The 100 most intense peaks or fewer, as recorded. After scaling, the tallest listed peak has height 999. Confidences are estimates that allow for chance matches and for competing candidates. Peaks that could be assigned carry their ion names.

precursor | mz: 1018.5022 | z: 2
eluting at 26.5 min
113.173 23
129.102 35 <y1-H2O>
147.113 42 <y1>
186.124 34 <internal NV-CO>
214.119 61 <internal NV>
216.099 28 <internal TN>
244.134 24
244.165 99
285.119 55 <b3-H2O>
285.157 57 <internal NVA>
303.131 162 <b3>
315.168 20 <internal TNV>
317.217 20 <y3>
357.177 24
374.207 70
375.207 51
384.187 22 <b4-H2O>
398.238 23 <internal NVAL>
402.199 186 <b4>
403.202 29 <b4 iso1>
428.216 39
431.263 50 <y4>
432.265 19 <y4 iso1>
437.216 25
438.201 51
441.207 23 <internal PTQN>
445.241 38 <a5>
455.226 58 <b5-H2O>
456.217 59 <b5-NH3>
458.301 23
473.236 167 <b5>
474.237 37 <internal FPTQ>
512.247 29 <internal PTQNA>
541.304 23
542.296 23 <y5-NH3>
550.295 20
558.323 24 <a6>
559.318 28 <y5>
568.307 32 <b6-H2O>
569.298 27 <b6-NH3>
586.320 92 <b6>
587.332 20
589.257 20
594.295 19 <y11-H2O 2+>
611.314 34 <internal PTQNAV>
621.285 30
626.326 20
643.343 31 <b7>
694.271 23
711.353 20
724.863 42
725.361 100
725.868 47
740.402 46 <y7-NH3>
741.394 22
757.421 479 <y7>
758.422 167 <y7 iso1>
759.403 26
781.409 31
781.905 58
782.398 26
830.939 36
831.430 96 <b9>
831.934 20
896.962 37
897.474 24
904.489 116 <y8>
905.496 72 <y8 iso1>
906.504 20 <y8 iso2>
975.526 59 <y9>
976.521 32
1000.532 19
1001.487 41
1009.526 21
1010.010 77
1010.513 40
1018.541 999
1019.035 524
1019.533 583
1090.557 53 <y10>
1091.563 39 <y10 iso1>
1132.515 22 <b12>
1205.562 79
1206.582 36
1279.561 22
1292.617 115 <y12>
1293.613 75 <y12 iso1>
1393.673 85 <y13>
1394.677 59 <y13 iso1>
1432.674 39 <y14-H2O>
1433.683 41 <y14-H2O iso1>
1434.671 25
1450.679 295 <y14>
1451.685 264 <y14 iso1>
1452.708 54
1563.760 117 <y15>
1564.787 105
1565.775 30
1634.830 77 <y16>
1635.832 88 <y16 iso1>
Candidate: STNVALGTSDDAFPTQNAVK (99%)
Modified residues: none | Calculated monoisotopic mass: 2034.9858 Da | Precursor mass error: +2.0 ppm | Intensity explained: 51% | Cleavages seen: 15 of 19 | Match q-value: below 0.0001 | Protein: Uncharacterized protein (Celly_0611, F0RAQ3) | Species: Cellulophaga lytica | Residues the ladder does not order: S1-N3, P14-T15, A18-V19

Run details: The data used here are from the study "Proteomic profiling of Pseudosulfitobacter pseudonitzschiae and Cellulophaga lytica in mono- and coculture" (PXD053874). Species listed for the study: Cellulophaga lytica and Pseudosulfitobacter pseudonitzschiae. Conditions of this sample: material: cells from agar colonies; medium: RMAR agar (1.2% agar). Digestion enzyme: trypsin. Which instrument and fragmentation? Orbitrap Exploris 480 and HCD.